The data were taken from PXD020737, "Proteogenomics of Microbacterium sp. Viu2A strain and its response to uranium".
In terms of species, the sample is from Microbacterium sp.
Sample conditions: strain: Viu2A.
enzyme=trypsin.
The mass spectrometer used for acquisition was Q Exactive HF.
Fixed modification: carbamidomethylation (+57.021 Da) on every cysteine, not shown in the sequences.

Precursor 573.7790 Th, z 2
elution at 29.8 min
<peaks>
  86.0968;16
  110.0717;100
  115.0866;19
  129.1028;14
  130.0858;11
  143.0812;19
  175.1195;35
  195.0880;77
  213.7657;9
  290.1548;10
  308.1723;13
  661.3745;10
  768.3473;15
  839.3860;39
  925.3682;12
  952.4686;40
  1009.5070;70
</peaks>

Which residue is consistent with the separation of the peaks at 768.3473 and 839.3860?
The two peaks differ by 71.0387; this matches alanine (A), residue mass 71.0371.

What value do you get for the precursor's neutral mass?
Multiplying (m/z − 1.00728) by 2 gives a neutral mass of 1145.543 Da.

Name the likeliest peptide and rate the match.
HGLAYVSEDR (high)

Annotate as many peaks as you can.
110.07 (H immonium); 195.09 (b(2)+); 1009.51 (y(9)+); 952.47 (y(8)+); 839.39 (y(7)+); 175.12 (y(1)+); 86.10 (L/I immonium); 768.35 (y(6)+); 308.17 (b(3)+)

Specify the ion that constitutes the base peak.
The peak at m/z 110.0717 is the ion H immonium, which here means the immonium ion of histidine.

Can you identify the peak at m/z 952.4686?
m/z: 952.4686 | Ion: y(8)+ | Description: the last 8 residues (LAYVSEDR), charge 1+